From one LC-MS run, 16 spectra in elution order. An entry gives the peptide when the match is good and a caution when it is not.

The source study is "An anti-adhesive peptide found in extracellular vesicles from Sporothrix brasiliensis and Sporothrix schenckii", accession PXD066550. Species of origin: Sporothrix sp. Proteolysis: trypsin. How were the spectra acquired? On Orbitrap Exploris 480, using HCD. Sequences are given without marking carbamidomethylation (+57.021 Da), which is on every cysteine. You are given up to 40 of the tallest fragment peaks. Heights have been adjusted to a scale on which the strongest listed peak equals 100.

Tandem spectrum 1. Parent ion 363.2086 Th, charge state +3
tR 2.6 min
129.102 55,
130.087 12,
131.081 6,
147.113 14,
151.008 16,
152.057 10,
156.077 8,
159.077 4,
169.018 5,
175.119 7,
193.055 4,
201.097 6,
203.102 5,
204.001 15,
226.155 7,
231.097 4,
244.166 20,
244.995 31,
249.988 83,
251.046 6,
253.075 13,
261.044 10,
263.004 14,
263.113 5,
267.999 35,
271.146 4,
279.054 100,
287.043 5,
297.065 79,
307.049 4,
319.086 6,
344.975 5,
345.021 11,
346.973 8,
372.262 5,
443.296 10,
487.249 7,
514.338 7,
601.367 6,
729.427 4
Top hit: unidentified

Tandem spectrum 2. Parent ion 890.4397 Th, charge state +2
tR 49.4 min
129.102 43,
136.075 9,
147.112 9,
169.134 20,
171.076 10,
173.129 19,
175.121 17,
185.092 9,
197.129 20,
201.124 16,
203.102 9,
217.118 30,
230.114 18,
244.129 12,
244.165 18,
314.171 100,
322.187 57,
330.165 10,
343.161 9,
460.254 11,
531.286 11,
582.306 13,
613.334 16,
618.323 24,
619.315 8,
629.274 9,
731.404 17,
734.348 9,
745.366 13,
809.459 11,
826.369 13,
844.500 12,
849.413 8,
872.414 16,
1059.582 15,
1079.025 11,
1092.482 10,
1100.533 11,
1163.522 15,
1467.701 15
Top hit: SLEM[Oxidation]NESQIISANGAAK as its M+1 isotope
ID confidence: near certain, 98%
Calculated mass: 1777.8516 Da
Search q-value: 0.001
Residues the ladder does not order: S1-L2, M4-E6, S7-Q8, N13-A16
Fragment assignments:
129.102 43 [y1-H2O],
136.075 9 [?],
147.112 9 [y1],
169.134 20 [?],
171.076 10 [?],
173.129 19 [a2],
175.121 17 [?],
185.092 9 [?],
197.129 20 [?],
201.124 16 [b2],
203.102 9 [?],
217.118 30 [?],
230.114 18 [?],
244.129 12 [?],
244.165 18 [?],
314.171 100 [?],
322.187 57 [?],
330.165 10 [b3],
343.161 9 [?],
460.254 11 [y5],
531.286 11 [y6],
582.306 13 [?],
613.334 16 [?],
618.323 24 [y7],
619.315 8 [?],
629.274 9 [?],
731.404 17 [y8],
734.348 9 [?],
745.366 13 [?],
809.459 11 [?],
826.369 13 [?],
844.500 12 [y9],
849.413 8 [?],
872.414 16 [?],
1059.582 15 [y11],
1079.025 11 [?],
1092.482 10 [?],
1100.533 11 [?],
1163.522 15 [?],
1467.701 15 [?]

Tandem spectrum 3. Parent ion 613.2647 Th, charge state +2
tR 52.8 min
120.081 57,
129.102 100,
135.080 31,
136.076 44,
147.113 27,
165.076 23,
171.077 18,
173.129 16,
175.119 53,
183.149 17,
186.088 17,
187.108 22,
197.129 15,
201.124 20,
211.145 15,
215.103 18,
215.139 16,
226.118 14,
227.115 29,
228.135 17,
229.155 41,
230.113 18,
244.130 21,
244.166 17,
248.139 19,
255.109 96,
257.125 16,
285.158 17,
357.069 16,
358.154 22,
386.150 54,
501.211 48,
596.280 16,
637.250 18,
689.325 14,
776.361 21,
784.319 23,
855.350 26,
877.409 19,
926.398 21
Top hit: [Carbamyl]-AGQAAFGNMCR
ID confidence: toss-up, 55%
Other candidates: other (toss-up, 45%)
Fragment assignments:
120.081 57 [F immonium],
129.102 100 [?],
135.080 31 [?],
136.076 44 [?],
147.113 27 [?],
165.076 23 [?],
171.077 18 [?],
173.129 16 [?],
175.119 53 [y1],
183.149 17 [?],
186.088 17 [?],
187.108 22 [?],
197.129 15 [?],
201.124 20 [?],
211.145 15 [?],
215.103 18 [?],
215.139 16 [?],
226.118 14 [?],
227.115 29 [?],
228.135 17 [?],
229.155 41 [?],
230.113 18 [?],
244.130 21 [?],
244.166 17 [?],
248.139 19 [?],
255.109 96 [?],
257.125 16 [?],
285.158 17 [?],
357.069 16 [?],
358.154 22 [?],
386.150 54 [?],
501.211 48 [?],
596.280 16 [?],
637.250 18 [y5],
689.325 14 [?],
776.361 21 [?],
784.319 23 [y6],
855.350 26 [y7],
877.409 19 [?],
926.398 21 [y8]

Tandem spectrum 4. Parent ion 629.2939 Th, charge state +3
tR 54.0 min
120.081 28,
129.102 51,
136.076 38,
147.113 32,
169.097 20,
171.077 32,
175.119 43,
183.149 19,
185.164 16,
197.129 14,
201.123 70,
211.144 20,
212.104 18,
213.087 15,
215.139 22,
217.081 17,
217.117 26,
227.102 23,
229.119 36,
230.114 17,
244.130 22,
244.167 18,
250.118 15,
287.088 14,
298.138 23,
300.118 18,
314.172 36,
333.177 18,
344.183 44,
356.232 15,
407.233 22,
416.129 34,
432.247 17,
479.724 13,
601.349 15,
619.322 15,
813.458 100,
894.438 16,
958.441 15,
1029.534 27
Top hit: DLHETLDN[Deamidated]GDETLVGEK
ID confidence: toss-up, 60%
Other candidates: other (toss-up, 40%)
Fragment assignments:
120.081 28 [?],
129.102 51 [y1-H2O],
136.076 38 [?],
147.113 32 [y1],
169.097 20 [?],
171.077 32 [?],
175.119 43 [?],
183.149 19 [?],
185.164 16 [?],
197.129 14 [?],
201.123 70 [a2],
211.144 20 [?],
212.104 18 [?],
213.087 15 [?],
215.139 22 [?],
217.081 17 [?],
217.117 26 [?],
227.102 23 [?],
229.119 36 [b2],
230.114 17 [?],
244.130 22 [?],
244.167 18 [?],
250.118 15 [?],
287.088 14 [?],
298.138 23 [?],
300.118 18 [?],
314.172 36 [?],
333.177 18 [y3],
344.183 44 [?],
356.232 15 [?],
407.233 22 [?],
416.129 34 [?],
432.247 17 [y4],
479.724 13 [?],
601.349 15 [?],
619.322 15 [?],
813.458 100 [?],
894.438 16 [?],
958.441 15 [?],
1029.534 27 [?]

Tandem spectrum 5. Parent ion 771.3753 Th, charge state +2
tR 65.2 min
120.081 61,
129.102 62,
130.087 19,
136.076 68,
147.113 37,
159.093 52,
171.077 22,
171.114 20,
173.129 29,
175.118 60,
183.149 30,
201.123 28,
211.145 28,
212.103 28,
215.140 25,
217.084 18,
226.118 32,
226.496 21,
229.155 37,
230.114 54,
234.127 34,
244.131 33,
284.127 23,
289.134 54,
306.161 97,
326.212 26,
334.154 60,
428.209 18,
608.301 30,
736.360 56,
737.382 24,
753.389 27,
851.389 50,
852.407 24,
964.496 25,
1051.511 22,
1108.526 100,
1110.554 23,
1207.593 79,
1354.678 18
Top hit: WFVGSIDQGTTSSR as its M+1 isotope
ID confidence: near certain, 99%
Calculated mass: 1539.7318 Da
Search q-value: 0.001
Residues the ladder does not order: S5-I6, G9-S13
Fragment assignments:
120.081 61 [F immonium],
129.102 62 [?],
130.087 19 [?],
136.076 68 [?],
147.113 37 [?],
159.093 52 [W immonium],
171.077 22 [?],
171.114 20 [?],
173.129 29 [internal SI-CO],
175.118 60 [y1],
183.149 30 [?],
201.123 28 [internal SI],
211.145 28 [?],
212.103 28 [?],
215.140 25 [?],
217.084 18 [?],
226.118 32 [internal VGS-H2O],
226.496 21 [?],
229.155 37 [?],
230.114 54 [?],
234.127 34 [?],
244.131 33 [internal VGS],
284.127 23 [?],
289.134 54 [?],
306.161 97 [a2],
326.212 26 [?],
334.154 60 [b2],
428.209 18 [?],
608.301 30 [y6],
736.360 56 [y7],
737.382 24 [?],
753.389 27 [?],
851.389 50 [y8],
852.407 24 [?],
964.496 25 [?],
1051.511 22 [y10],
1108.526 100 [y11],
1110.554 23 [?],
1207.593 79 [y12],
1354.678 18 [y13]

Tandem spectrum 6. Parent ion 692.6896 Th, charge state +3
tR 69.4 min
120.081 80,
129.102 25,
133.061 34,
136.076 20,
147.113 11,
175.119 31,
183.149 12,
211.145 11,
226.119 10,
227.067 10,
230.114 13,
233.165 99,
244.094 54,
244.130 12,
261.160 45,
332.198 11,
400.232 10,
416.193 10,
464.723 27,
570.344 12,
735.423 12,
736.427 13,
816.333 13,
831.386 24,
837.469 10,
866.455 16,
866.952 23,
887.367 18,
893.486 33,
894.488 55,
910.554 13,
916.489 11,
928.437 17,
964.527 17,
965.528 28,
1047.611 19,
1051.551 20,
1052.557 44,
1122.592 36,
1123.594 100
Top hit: DQVGDIDFHHQLVGLPQR as its M+2 isotope
ID confidence: very likely, 90%
Calculated mass: 2073.0392 Da
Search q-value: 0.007
Residues the ladder does not order: D1-Q2, G4-H9, Q11-V13, G14-L15, P16-Q17
Fragment assignments:
120.081 80 [F immonium],
129.102 25 [?],
133.061 34 [?],
136.076 20 [?],
147.113 11 [?],
175.119 31 [y1],
183.149 12 [?],
211.145 11 [?],
226.119 10 [?],
227.067 10 [b2-NH3],
230.114 13 [?],
233.165 99 [?],
244.094 54 [b2],
244.130 12 [?],
261.160 45 [?],
332.198 11 [?],
400.232 10 [y3],
416.193 10 [?],
464.723 27 [?],
570.344 12 [y5],
735.423 12 [?],
736.427 13 [?],
816.333 13 [?],
831.386 24 [?],
837.469 10 [?],
866.455 16 [y15++],
866.952 23 [y15++ 13C],
887.367 18 [?],
893.486 33 [?],
894.488 55 [?],
910.554 13 [y8],
916.489 11 [?],
928.437 17 [?],
964.527 17 [?],
965.528 28 [?],
1047.611 19 [y9],
1051.551 20 [?],
1052.557 44 [?],
1122.592 36 [?],
1123.594 100 [?]

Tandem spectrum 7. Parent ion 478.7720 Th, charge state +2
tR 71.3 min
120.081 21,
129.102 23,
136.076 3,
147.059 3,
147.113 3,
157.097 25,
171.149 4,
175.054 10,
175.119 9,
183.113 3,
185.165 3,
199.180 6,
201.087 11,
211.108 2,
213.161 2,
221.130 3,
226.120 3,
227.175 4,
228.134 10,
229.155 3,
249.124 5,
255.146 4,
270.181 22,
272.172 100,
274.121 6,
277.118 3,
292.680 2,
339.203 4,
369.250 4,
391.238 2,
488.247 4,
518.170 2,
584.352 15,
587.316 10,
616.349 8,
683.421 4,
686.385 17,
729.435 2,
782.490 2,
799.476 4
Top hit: [Carbamyl]-MVVPQALR
ID confidence: toss-up, 40%
Other candidates: other (toss-up, 60%)
Fragment assignments:
120.081 21 [?],
129.102 23 [?],
136.076 3 [?],
147.059 3 [a1],
147.113 3 [?],
157.097 25 [?],
171.149 4 [?],
175.054 10 [b1],
175.119 9 [y1],
183.113 3 [?],
185.165 3 [?],
199.180 6 [?],
201.087 11 [?],
211.108 2 [?],
213.161 2 [?],
221.130 3 [?],
226.120 3 [?],
227.175 4 [?],
228.134 10 [?],
229.155 3 [?],
249.124 5 [?],
255.146 4 [?],
270.181 22 [?],
272.172 100 [?],
274.121 6 [b2],
277.118 3 [?],
292.680 2 [y5++],
339.203 4 [?],
369.250 4 [?],
391.238 2 [?],
488.247 4 [?],
518.170 2 [?],
584.352 15 [y5],
587.316 10 [?],
616.349 8 [?],
683.421 4 [y6],
686.385 17 [?],
729.435 2 [?],
782.490 2 [y7],
799.476 4 [?]

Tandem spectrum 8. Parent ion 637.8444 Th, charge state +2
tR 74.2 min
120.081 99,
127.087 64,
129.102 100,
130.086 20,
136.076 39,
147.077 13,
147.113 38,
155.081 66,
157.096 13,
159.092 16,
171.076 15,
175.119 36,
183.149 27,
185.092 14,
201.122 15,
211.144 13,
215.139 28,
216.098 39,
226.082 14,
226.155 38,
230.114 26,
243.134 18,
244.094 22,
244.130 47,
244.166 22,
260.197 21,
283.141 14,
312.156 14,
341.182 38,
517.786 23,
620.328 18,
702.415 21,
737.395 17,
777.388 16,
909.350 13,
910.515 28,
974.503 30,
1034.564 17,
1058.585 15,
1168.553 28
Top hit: NTNELVDLVTR as its M+1 isotope
ID confidence: long shot, 35%
Other candidates: other (likely, 65%)
Fragment assignments:
120.081 99 [?],
127.087 64 [?],
129.102 100 [?],
130.086 20 [?],
136.076 39 [?],
147.077 13 [?],
147.113 38 [?],
155.081 66 [?],
157.096 13 [?],
159.092 16 [?],
171.076 15 [?],
175.119 36 [y1],
183.149 27 [?],
185.092 14 [?],
201.122 15 [?],
211.144 13 [?],
215.139 28 [?],
216.098 39 [b2],
226.082 14 [?],
226.155 38 [?],
230.114 26 [?],
243.134 18 [?],
244.094 22 [?],
244.130 47 [?],
244.166 22 [?],
260.197 21 [?],
283.141 14 [?],
312.156 14 [?],
341.182 38 [?],
517.786 23 [?],
620.328 18 [?],
702.415 21 [y6],
737.395 17 [?],
777.388 16 [?],
909.350 13 [?],
910.515 28 [?],
974.503 30 [?],
1034.564 17 [?],
1058.585 15 [y9],
1168.553 28 [?]

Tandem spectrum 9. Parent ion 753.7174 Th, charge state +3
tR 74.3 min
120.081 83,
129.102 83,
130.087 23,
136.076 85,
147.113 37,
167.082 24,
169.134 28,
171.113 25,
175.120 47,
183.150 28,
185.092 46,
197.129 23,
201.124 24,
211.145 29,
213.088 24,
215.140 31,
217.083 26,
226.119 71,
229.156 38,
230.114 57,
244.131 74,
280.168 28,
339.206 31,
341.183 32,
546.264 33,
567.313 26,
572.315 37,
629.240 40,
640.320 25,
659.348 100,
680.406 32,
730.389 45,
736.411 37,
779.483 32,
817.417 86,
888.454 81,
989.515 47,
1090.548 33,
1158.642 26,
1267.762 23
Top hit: SAPSISAPQLSETTASALEQNR as its M+1 isotope
ID confidence: very likely, 90%
Calculated mass: 2257.1186 Da
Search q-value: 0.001
Residues the ladder does not order: S1-E12, E19-N21
Fragment assignments:
120.081 83 [?],
129.102 83 [?],
130.087 23 [?],
136.076 85 [?],
147.113 37 [?],
167.082 24 [?],
169.134 28 [?],
171.113 25 [?],
175.120 47 [y1],
183.150 28 [?],
185.092 46 [?],
197.129 23 [?],
201.124 24 [?],
211.145 29 [?],
213.088 24 [?],
215.140 31 [?],
217.083 26 [?],
226.119 71 [?],
229.156 38 [?],
230.114 57 [internal ASA],
244.131 74 [?],
280.168 28 [?],
339.206 31 [internal PQL],
341.183 32 [?],
546.264 33 [y4],
567.313 26 [?],
572.315 37 [?],
629.240 40 [?],
640.320 25 [?],
659.348 100 [y5],
680.406 32 [?],
730.389 45 [y6],
736.411 37 [?],
779.483 32 [?],
817.417 86 [y7],
888.454 81 [y8],
989.515 47 [?],
1090.548 33 [y10],
1158.642 26 [?],
1267.762 23 [?]

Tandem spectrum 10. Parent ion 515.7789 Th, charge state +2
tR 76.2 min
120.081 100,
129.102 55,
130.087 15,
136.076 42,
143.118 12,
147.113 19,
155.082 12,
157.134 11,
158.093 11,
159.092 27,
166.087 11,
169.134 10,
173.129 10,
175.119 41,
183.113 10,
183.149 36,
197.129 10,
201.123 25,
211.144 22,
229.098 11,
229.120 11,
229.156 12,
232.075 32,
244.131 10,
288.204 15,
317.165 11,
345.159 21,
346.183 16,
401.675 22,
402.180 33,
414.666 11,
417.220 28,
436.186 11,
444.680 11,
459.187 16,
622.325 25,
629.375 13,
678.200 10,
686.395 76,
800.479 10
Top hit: [Carbamyl]-GMIGIVAGGGR
ID confidence: very likely, 90%
Calculated mass: 1029.5389 Da
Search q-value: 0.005
Residues the ladder does not order: G1-M2, I5-V6
Fragment assignments:
120.081 100 [?],
129.102 55 [?],
130.087 15 [?],
136.076 42 [?],
143.118 12 [?],
147.113 19 [?],
155.082 12 [?],
157.134 11 [?],
158.093 11 [y1-NH3],
159.092 27 [?],
166.087 11 [?],
169.134 10 [?],
173.129 10 [?],
175.119 41 [y1],
183.113 10 [?],
183.149 36 [?],
197.129 10 [?],
201.123 25 [?],
211.144 22 [?],
229.098 11 [?],
229.120 11 [?],
229.156 12 [?],
232.075 32 [b2],
244.131 10 [?],
288.204 15 [?],
317.165 11 [a3],
345.159 21 [b3],
346.183 16 [y4],
401.675 22 [?],
402.180 33 [b4],
414.666 11 [?],
417.220 28 [y5],
436.186 11 [?],
444.680 11 [?],
459.187 16 [?],
622.325 25 [?],
629.375 13 [y7],
678.200 10 [?],
686.395 76 [y8],
800.479 10 [?]

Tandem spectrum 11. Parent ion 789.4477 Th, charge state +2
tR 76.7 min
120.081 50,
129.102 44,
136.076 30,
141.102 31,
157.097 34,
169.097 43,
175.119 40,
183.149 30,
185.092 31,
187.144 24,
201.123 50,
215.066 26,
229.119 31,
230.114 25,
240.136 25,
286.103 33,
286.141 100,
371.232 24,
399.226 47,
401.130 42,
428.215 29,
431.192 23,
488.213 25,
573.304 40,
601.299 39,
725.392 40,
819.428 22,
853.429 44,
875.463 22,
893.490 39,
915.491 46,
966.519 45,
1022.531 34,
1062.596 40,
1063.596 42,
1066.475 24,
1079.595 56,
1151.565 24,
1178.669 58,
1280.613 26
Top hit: DIGIVLINQHIADR as its M+1 isotope
ID confidence: near certain, 99%
Calculated mass: 1575.8733 Da
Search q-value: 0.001
Residues the ladder does not order: D1-I2, N8-D13
Fragment assignments:
120.081 50 [?],
129.102 44 [?],
136.076 30 [?],
141.102 31 [?],
157.097 34 [?],
169.097 43 [?],
175.119 40 [y1],
183.149 30 [?],
185.092 31 [?],
187.144 24 [?],
201.123 50 [a2],
215.066 26 [?],
229.119 31 [b2],
230.114 25 [?],
240.136 25 [?],
286.103 33 [?],
286.141 100 [b3],
371.232 24 [a4],
399.226 47 [b4],
401.130 42 [?],
428.215 29 [?],
431.192 23 [?],
488.213 25 [?],
573.304 40 [?],
601.299 39 [?],
725.392 40 [?],
819.428 22 [?],
853.429 44 [y7],
875.463 22 [?],
893.490 39 [?],
915.491 46 [?],
966.519 45 [y8],
1022.531 34 [?],
1062.596 40 [?],
1063.596 42 [?],
1066.475 24 [?],
1079.595 56 [y9],
1151.565 24 [?],
1178.669 58 [y10],
1280.613 26 [?]

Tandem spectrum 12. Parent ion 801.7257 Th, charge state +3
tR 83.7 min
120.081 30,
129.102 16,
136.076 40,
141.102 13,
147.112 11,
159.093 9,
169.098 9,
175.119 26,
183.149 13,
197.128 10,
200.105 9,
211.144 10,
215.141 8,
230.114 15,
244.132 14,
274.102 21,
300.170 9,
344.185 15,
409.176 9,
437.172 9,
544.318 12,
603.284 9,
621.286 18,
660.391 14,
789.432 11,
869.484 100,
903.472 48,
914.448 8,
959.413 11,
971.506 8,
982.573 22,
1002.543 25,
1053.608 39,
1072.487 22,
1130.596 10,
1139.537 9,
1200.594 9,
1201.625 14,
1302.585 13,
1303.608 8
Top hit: ASENYEHQIQAQVNEMQLIR as its M+2 isotope
ID confidence: very likely, 90%
Calculated mass: 2400.1492 Da
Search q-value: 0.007
Residues the ladder does not order: A1-I9, M16-I19
Fragment assignments:
120.081 30 [?],
129.102 16 [?],
136.076 40 [Y immonium],
141.102 13 [?],
147.112 11 [?],
159.093 9 [?],
169.098 9 [?],
175.119 26 [y1],
183.149 13 [?],
197.128 10 [?],
200.105 9 [?],
211.144 10 [?],
215.141 8 [?],
230.114 15 [?],
244.132 14 [?],
274.102 21 [?],
300.170 9 [?],
344.185 15 [?],
409.176 9 [?],
437.172 9 [?],
544.318 12 [?],
603.284 9 [?],
621.286 18 [?],
660.391 14 [y5],
789.432 11 [y6],
869.484 100 [?],
903.472 48 [y7],
914.448 8 [?],
959.413 11 [?],
971.506 8 [?],
982.573 22 [?],
1002.543 25 [y8],
1053.608 39 [?],
1072.487 22 [b9],
1130.596 10 [y9],
1139.537 9 [?],
1200.594 9 [?],
1201.625 14 [y10],
1302.585 13 [?],
1303.608 8 [?]

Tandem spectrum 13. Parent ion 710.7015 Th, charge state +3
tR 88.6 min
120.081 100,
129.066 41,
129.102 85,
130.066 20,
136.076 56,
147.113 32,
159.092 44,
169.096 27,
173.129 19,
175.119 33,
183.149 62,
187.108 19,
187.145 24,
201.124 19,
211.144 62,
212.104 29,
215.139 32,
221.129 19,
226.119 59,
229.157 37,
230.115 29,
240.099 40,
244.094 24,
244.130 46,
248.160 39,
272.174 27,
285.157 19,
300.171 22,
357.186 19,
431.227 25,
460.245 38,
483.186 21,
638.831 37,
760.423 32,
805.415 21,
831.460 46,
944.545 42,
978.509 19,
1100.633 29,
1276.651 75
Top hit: EQQDWTIQGVLAATKPDTK as its M+1 isotope
ID confidence: very likely, 90%
Calculated mass: 2128.0800 Da
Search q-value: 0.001
Residues the ladder does not order: E1-Q8, G9-V10, A13-K15, P16-D17
Fragment assignments:
120.081 100 [?],
129.066 41 [?],
129.102 85 [y1-H2O],
130.066 20 [?],
136.076 56 [?],
147.113 32 [y1],
159.092 44 [W immonium],
169.096 27 [?],
173.129 19 [?],
175.119 33 [?],
183.149 62 [?],
187.108 19 [?],
187.145 24 [?],
201.124 19 [?],
211.144 62 [?],
212.104 29 [?],
215.139 32 [?],
221.129 19 [?],
226.119 59 [internal AAT-H2O],
229.157 37 [?],
230.115 29 [a2],
240.099 40 [b2-H2O],
244.094 24 [?],
244.130 46 [internal AAT],
248.160 39 [y2],
272.174 27 [?],
285.157 19 [internal QGV],
300.171 22 [?],
357.186 19 [?],
431.227 25 [?],
460.245 38 [y4],
483.186 21 [b4-H2O],
638.831 37 [?],
760.423 32 [y7],
805.415 21 [?],
831.460 46 [y8],
944.545 42 [y9],
978.509 19 [?],
1100.633 29 [y11],
1276.651 75 [?]

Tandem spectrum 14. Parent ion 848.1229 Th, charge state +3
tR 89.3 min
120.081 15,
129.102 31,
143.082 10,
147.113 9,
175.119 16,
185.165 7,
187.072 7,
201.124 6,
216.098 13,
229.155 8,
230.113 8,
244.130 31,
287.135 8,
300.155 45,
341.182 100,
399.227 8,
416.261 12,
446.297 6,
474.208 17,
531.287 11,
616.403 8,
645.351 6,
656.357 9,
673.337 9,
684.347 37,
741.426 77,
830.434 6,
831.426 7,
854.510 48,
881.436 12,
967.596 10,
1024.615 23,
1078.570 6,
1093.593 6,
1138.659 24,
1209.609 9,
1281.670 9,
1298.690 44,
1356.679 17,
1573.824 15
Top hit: no confident match

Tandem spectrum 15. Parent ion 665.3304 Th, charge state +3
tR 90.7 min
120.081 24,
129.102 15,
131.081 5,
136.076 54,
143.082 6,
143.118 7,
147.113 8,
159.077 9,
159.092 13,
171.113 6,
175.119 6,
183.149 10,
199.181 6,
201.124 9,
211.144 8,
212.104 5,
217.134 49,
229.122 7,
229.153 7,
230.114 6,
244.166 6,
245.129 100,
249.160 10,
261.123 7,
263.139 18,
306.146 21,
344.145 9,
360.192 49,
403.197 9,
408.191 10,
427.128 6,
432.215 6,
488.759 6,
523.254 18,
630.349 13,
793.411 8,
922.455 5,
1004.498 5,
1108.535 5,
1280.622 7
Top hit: TGLDDLVATWEYPEKEK
ID confidence: very likely, 90%
Calculated mass: 1992.9680 Da
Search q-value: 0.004
Residues the ladder does not order: T1-G2, L3-V7, A8-T9, P13-E16
Fragment assignments:
120.081 24 [?],
129.102 15 [y1-H2O],
131.081 5 [a2],
136.076 54 [Y immonium],
143.082 6 [?],
143.118 7 [?],
147.113 8 [y1],
159.077 9 [b2],
159.092 13 [W immonium],
171.113 6 [?],
175.119 6 [?],
183.149 10 [?],
199.181 6 [?],
201.124 9 [?],
211.144 8 [?],
212.104 5 [?],
217.134 49 [?],
229.122 7 [?],
229.153 7 [?],
230.114 6 [?],
244.166 6 [a3],
245.129 100 [?],
249.160 10 [?],
261.123 7 [?],
263.139 18 [?],
306.146 21 [?],
344.145 9 [internal LDD],
360.192 49 [?],
403.197 9 [?],
408.191 10 [?],
427.128 6 [?],
432.215 6 [?],
488.759 6 [?],
523.254 18 [?],
630.349 13 [y5],
793.411 8 [y6],
922.455 5 [y7],
1004.498 5 [?],
1108.535 5 [y8],
1280.622 7 [y10]

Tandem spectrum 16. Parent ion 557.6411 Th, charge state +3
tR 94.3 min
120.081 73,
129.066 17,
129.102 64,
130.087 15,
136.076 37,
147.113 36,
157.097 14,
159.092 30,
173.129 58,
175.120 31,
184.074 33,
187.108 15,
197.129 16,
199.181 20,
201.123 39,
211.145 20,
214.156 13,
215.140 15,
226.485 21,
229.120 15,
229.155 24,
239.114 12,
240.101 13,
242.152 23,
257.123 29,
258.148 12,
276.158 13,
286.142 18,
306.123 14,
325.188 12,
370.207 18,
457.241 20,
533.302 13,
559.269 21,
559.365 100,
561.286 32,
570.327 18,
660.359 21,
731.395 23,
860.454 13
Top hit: SLQQILQQAVADVEK as its M+1 isotope
ID confidence: likely, 65%
Other candidates: SLQQILQ[Deamidated]QAVADVEK (long shot, 15%); SLQQILQQ[Deamidated]AVADVEK (long shot, 5%)
The extra dalton could be deamidation or an isotope peak.
Fragment assignments for the leading candidate:
120.081 73 [?],
129.066 17 [?],
129.102 64 [y1-H2O],
130.087 15 [y1-NH3],
136.076 37 [?],
147.113 36 [y1],
157.097 14 [?],
159.092 30 [?],
173.129 58 [a2],
175.120 31 [?],
184.074 33 [?],
187.108 15 [?],
197.129 16 [?],
199.181 20 [?],
201.123 39 [b2],
211.145 20 [?],
214.156 13 [?],
215.140 15 [?],
226.485 21 [?],
229.120 15 [?],
229.155 24 [?],
239.114 12 [?],
240.101 13 [?],
242.152 23 [internal AVA],
257.123 29 [?],
258.148 12 [y2-H2O],
276.158 13 [y2],
286.142 18 [internal VAD],
306.123 14 [?],
325.188 12 [?],
370.207 18 [internal LQQ],
457.241 20 [b4],
533.302 13 [?],
559.269 21 [?],
559.365 100 [?],
561.286 32 [y5],
570.327 18 [b5],
660.359 21 [y6],
731.395 23 [y7],
860.454 13 [?]